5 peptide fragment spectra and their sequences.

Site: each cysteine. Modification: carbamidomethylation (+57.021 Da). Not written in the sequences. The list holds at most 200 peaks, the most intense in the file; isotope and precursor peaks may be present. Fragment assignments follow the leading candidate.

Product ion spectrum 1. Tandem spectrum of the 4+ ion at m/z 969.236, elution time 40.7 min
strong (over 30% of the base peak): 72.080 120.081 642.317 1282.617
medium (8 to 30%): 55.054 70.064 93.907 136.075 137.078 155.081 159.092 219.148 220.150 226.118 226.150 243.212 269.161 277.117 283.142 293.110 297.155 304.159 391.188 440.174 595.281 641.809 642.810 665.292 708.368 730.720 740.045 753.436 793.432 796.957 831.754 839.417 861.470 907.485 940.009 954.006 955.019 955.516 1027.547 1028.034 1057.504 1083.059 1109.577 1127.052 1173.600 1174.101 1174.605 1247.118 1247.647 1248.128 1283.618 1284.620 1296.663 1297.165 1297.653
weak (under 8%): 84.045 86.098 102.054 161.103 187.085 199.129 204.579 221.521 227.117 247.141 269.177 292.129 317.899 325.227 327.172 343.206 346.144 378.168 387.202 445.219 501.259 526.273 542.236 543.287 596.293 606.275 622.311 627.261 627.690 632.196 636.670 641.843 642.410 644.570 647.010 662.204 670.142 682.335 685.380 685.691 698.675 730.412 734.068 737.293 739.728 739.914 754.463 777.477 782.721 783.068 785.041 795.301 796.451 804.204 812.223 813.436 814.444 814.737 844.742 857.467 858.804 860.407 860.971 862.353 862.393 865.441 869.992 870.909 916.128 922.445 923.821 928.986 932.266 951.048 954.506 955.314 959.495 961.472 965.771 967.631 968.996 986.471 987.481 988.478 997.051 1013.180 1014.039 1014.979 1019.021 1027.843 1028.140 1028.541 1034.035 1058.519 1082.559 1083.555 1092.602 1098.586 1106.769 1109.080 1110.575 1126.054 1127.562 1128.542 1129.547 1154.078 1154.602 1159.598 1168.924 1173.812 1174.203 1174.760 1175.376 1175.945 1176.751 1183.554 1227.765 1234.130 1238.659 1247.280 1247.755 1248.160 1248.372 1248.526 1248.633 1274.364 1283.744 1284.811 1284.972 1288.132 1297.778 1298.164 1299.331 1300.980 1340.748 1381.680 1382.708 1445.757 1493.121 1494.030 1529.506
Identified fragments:
y2: 304.159
y3: 391.188
y5: 595.281
y6: 708.368
y7: 839.417
y8: 986.471
y9: 1057.504
y10: 1128.542
y12: 1282.617
y12^2: 641.809
y13: 1381.680
b4: 526.273
b6: 753.436
b14^2: 796.451
b15^2: 860.971
b16^2: 954.006
b17^2: 1027.547
b18^2: 1109.080
b18^3: 739.728
b19^2: 1173.600
b19^3: 782.721
b20^2: 1247.118
b20^3: 831.754
b21^2: 1296.663
b23^3: 916.128
y13-18^2: 682.335
b17-17^2: 1019.021
b21-17^2: 1288.132
int(PG): 155.081
int(FV-28): 219.148
int(PGA): 226.118
int(FV): 247.141
int(EF): 277.117
int(GFS): 292.129
int(YE): 293.110
int(PGAA): 297.155
int(VRS): 343.206
imm P: 70.064
imm V: 72.080
imm E-18: 84.045
imm L/I: 86.098
imm E: 102.054
imm F: 120.081
imm Y: 136.075
imm W: 159.092
b15^2+i: 861.470
b16^2+i: 954.506
y8+i: 987.481
y10+i: 1129.547
b19^2+i: 1174.101
b19^2+2i: 1174.605
y12+i: 1283.618
y12+2i: 1284.620
b21^2+i: 1297.165
Top candidate: LEWPKVPSNVRSVVEWFYEFVPGAAFMLGFSER
ID confidence: firm
Cleavages seen: 18 of 32

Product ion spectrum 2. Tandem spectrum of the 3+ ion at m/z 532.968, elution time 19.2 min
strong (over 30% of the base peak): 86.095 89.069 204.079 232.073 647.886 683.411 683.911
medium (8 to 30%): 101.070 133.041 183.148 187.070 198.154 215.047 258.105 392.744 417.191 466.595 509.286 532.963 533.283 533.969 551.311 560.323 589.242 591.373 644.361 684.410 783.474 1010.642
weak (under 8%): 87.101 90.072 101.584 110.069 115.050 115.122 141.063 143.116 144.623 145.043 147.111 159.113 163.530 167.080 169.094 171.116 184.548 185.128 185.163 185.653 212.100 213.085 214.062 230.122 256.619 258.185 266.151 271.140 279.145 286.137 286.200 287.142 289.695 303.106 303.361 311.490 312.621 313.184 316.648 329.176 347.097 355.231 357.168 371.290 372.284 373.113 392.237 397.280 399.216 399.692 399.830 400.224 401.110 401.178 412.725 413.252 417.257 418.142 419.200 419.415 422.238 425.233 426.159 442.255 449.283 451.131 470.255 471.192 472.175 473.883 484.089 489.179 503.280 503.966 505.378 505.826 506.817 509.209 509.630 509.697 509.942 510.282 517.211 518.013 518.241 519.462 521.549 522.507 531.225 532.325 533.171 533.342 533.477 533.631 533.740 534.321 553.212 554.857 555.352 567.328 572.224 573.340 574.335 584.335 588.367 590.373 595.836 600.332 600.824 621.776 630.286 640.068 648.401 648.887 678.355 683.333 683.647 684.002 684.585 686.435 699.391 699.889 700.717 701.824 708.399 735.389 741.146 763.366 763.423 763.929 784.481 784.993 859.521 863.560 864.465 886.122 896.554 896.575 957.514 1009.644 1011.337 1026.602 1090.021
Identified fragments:
y5: 573.340
y6: 686.435
y7: 783.474
y7^2: 392.237
y8: 896.575
y9: 1009.644
y10^2: 554.857
y11^2: 590.373
y12^2: 647.886
y13^2: 683.411
y14^2: 763.423
y14^3: 509.286
b2: 232.073
b3: 303.106
b4: 418.142
b5: 489.179
b2-18: 214.062
a2: 204.079
parent^3: 532.963
int(ADA): 258.105
int(AQA): 271.140
int(DAV): 286.137
int(CAD): 347.097
int(AVIL): 397.280
imm L/I: 86.095
imm Q: 101.070
imm C(cam): 133.041
y13^2+i: 683.911
y13^2+2i: 684.410
y7+i: 784.481
Top candidate: ACADAVILPLKAQAR
ID confidence: firm
Cleavages seen: 10 of 14

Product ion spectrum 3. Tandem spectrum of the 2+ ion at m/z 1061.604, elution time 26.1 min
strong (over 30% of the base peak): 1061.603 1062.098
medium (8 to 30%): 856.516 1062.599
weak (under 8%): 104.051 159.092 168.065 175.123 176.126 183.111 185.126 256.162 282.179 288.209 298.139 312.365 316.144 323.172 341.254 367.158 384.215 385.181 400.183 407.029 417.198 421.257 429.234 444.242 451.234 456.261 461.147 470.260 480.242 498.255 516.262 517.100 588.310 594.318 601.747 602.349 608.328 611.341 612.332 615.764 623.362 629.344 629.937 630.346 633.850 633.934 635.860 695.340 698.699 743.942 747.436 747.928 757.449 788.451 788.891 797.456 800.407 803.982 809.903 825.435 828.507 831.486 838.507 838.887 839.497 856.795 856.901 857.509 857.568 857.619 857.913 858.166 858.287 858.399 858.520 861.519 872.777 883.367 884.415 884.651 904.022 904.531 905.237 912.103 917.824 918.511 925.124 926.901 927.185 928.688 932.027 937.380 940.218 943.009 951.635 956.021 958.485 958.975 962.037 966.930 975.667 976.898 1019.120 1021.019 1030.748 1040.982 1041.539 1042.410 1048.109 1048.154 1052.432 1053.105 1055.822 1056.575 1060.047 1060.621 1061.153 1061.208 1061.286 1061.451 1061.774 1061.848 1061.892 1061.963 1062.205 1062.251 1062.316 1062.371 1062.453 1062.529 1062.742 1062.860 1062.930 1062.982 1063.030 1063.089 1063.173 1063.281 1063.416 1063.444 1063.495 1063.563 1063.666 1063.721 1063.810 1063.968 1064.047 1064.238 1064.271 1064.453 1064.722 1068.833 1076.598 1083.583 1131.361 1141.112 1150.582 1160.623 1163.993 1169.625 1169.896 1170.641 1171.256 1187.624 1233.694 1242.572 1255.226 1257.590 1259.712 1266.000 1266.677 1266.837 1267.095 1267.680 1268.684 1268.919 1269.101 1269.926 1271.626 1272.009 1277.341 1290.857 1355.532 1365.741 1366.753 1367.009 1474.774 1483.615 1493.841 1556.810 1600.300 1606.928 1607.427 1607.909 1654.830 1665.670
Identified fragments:
y10: 1169.625
y11: 1266.677
y11^2: 633.850
y12: 1365.741
y13: 1493.841
y13^2: 747.436
y14: 1606.928
y14^2: 803.982
y16^2: 904.022
b3: 316.144
b4: 417.198
b5: 516.262
b6: 629.344
b7: 757.449
b8: 856.516
b14^2: 743.942
y4-17: 456.261
b2-18: 183.111
b3-18: 298.139
b5-18: 498.255
b6-18: 611.341
b8-18: 838.507
b8-17: 839.497
int(VIK): 341.254
int(IDTV): 429.234
b6+i: 630.346
y11+i: 1267.680
y11+2i: 1268.684
y12+i: 1366.753
Top candidate: SIDTVIKVPGVTLYYQGLR
ID confidence: good
Cleavages seen: 8 of 18

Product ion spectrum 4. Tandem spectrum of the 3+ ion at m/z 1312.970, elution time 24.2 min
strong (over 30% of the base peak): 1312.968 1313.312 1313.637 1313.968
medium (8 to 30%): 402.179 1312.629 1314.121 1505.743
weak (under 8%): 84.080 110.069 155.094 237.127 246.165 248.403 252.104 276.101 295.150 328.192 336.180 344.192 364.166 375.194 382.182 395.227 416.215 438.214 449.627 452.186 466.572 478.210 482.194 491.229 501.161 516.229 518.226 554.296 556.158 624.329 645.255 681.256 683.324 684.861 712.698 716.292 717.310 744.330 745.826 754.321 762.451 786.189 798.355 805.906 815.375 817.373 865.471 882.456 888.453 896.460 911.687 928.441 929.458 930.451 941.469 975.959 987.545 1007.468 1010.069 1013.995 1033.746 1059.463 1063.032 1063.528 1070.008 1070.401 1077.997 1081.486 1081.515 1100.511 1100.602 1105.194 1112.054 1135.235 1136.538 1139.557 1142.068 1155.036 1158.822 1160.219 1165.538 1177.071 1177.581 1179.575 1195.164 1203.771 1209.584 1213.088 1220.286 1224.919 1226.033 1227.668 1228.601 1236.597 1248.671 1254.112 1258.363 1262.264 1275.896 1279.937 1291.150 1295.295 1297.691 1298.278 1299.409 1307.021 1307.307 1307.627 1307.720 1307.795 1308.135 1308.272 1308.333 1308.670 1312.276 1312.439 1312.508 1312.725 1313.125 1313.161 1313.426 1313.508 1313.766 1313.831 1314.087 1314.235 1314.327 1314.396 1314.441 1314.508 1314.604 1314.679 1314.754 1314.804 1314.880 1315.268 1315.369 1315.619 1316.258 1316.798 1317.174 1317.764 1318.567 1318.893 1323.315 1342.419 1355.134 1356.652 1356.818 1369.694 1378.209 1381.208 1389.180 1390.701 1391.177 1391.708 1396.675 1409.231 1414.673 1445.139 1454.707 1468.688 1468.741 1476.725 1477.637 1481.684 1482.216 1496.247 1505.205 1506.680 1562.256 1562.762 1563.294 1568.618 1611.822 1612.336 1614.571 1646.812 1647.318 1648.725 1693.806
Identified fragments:
y3: 375.194
y11: 1100.602
y15^2: 805.906
y20^2: 1112.054
y24^2: 1355.134
y25^2: 1390.701
y26^2: 1454.707
y27^2: 1505.205
y30^2: 1646.812
b3: 402.179
b5: 645.255
b6: 716.292
b7: 815.375
b8: 928.441
b11: 1228.601
b17^2: 975.959
y27-18^2: 1496.247
b7-17: 798.355
b10-18: 1139.557
b20-18^2: 1155.036
parent-17^3: 1307.307
parent^3: 1312.968
int(HNEA): 452.186
int(THNE): 482.194
imm H: 110.069
parent^3+i: 1313.312
parent^3+2i: 1313.637
parent^3+3i: 1313.968
y30^2+i: 1647.318
Top candidate: YTHNEAVITQAEVEEVHQFTPFHEITGGNAIVEAR
ID confidence: good
Cleavages seen: 13 of 34

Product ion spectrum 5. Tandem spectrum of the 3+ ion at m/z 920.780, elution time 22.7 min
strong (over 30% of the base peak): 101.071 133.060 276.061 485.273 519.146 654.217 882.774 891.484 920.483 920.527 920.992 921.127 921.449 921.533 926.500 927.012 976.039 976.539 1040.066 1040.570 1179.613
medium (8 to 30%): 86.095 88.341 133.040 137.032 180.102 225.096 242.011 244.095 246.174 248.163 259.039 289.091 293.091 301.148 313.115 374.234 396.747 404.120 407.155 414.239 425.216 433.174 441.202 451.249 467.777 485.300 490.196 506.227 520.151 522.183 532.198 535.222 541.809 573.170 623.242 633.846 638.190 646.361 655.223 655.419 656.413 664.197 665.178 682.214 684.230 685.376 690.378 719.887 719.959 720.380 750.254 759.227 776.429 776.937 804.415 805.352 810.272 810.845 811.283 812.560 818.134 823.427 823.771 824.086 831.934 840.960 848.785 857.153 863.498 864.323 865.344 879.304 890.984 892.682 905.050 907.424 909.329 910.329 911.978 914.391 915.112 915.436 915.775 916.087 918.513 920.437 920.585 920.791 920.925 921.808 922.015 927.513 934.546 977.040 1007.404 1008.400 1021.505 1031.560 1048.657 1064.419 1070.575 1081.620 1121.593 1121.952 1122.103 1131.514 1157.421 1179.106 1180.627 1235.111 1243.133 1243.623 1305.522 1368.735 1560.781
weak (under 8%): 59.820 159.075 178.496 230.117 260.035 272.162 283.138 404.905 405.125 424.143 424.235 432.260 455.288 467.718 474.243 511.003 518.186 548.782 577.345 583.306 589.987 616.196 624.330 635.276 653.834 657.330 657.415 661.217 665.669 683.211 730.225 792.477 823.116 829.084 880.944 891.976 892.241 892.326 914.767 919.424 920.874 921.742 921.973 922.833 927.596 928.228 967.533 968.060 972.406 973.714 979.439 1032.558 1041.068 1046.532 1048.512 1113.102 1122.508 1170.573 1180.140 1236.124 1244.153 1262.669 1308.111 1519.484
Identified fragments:
y3: 374.234
y6: 655.419
y7: 792.477
y7^2: 396.747
y8: 863.498
y8^2: 432.260
y9: 934.546
y9^2: 467.777
y10: 1081.620
y12^2: 633.846
y14^2: 719.887
y15^2: 776.429
y17^2: 890.984
y18^2: 926.500
y19^2: 976.039
y20^2: 1040.066
y21^2: 1121.593
y22^2: 1179.106
y23^2: 1243.133
b2: 276.061
b3: 404.120
b4: 519.146
b5: 682.214
b6: 810.272
b7: 909.329
y16-17^2: 831.934
y19-17^2: 967.533
y20-17^2: 1031.560
y21-17^2: 1113.102
y22-17^2: 1170.573
b5-18: 664.197
b5-17: 665.178
b11-17: 1305.522
a5: 654.217
parent-18^3: 914.767
parent-17^3: 915.112
int(ATQ-18): 283.138
int(ATQ): 301.148
int(QDY): 407.155
imm L/I: 86.095
imm Q: 101.071
b3+i: 405.125
b4+i: 520.151
a5+i: 655.223
y15^2+i: 776.937
b6+i: 811.283
y17^2+i: 891.484
b7+i: 910.329
y19^2+i: 976.539
y19^2+2i: 977.040
y20^2+i: 1040.570
y20^2+2i: 1041.068
y21^2+i: 1122.103
Top candidate: DCQDYQVATQIATGQFAAHPAIQVK
ID confidence: firm
Cleavages seen: 16 of 24

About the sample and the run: Digestion was done with trypsin. Method used for fragmentation: CID.